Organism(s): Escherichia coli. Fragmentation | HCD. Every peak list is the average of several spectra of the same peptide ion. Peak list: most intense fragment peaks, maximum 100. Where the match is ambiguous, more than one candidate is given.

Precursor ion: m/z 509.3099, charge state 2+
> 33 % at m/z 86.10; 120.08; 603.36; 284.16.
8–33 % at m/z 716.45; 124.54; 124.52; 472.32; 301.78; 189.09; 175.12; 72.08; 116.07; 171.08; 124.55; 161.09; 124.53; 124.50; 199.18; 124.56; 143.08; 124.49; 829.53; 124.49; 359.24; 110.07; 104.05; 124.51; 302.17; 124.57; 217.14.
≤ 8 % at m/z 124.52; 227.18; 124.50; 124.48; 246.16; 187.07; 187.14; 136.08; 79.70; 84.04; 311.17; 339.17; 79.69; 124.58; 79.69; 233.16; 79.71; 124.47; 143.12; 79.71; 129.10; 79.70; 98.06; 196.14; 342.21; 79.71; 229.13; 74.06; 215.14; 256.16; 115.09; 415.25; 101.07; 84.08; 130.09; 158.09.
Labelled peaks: y(1) +R = 175.12; y(2) +A = 246.16; y(3) +L = 359.24; y(4) +L = 472.32; y(5) +M = 603.36; y(6) +L = 716.45; y(7) +L = 829.53; b(2) +ST = 189.09; b(3) +L = 302.17; b(4) +L = 415.25; y(1)-NH3 = 158.09; y(2)-NH3 = 229.13; y(3)-NH3 = 342.21; b(2)-H2O = 171.08; b(3)-H2O = 284.16; a(2) = 161.09; int. TL-CO = 187.14; int. LL-CO = 199.18; int. TL = 215.14; int. LL = 227.18; imm T = 74.06; imm L/I = 86.10; imm M = 104.05
Peptide call: STLLMLLAR
Confidence: 99%
PTMs: none; Explained intensity: 50%